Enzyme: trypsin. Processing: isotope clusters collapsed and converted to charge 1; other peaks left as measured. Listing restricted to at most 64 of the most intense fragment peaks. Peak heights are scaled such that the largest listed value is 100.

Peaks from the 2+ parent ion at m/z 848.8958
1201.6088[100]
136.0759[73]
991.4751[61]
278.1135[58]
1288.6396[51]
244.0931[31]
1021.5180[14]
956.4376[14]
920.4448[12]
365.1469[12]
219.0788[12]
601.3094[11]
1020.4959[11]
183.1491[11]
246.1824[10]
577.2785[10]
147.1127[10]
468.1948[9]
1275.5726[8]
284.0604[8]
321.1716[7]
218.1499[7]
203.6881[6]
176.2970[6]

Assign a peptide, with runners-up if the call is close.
{"GGYMSPLAQNTSEDVK": 0.99}

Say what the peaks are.
ion	m/z
y1	147.11
y2	246.18
y5	577.28
y8	920.44
y9	991.48
y11	1201.61
y11++	601.31
y12	1288.64
b3	278.11
internal-MS	219.08
imm. Y	136.08